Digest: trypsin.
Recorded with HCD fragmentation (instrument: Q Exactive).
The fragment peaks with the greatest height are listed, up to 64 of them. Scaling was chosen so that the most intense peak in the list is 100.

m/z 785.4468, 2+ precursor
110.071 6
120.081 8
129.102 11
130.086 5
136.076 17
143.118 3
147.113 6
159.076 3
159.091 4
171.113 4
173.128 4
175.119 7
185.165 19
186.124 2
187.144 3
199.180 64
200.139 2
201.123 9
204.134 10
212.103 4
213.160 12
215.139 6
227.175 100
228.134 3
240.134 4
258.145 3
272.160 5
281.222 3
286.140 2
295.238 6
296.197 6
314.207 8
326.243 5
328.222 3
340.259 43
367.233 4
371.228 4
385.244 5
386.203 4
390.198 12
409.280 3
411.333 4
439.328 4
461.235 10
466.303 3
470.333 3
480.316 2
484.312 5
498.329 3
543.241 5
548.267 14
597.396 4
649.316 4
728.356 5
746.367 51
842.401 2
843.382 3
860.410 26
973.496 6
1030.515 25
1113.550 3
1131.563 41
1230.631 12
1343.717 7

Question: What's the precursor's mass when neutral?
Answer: M = (m/z − 1.00728) × 2 = 1568.879 Da.

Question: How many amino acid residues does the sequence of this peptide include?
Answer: Residue count: 16.

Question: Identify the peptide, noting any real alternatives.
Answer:
- LILVTGINPTSAGEGK, confident, 99%

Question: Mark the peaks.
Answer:
| m/z | ion |
|---|---|
| 227.18 | b2 |
| 199.18 | a2 |
| 746.37 | y8 |
| 340.26 | b3 |
| 1131.56 | y12 |
| 860.41 | y9 |
| 1030.52 | y11 |
| 185.17 | int LV-CO |
| 548.27 | y6 |
| 213.16 | int LV |
| 390.20 | y4 |
| 1230.63 | y13 |
| 129.10 | y1-H2O |
| 204.13 | y2 |
| 461.24 | y5 |
| 201.12 | int VT |
| 314.21 | int LVT |
| 1343.72 | y14 |
| 296.20 | int LVT-H2O |
| 973.50 | y10 |
| 147.11 | y1 |
| 728.36 | y8-H2O |
| 272.16 | int TGI |
| 326.24 | int ILV |
| 130.09 | y1-NH3 |
| 543.24 | int PTSAGE |
| 171.11 | int GI |
| 240.13 | int VTG-H2O |
| 212.10 | int NP |
| 173.13 | int VT-CO |
| 439.33 | b4 |
| 411.33 | a4 |
| 597.40 | b6 |
| 386.20 | int TGIN |
| 371.23 | int LVTG |
| 649.32 | y7 |
| 843.38 | y9-NH3 |
| 228.13 | int IN |
| 1113.55 | y12-H2O |
| 159.08 | int TG |
| 258.15 | int VTG |
| 143.12 | int GI-CO |
| 200.14 | int IN-CO |
| 842.40 | y9-H2O |
| 286.14 | int PTS |
| 186.12 | y2-H2O |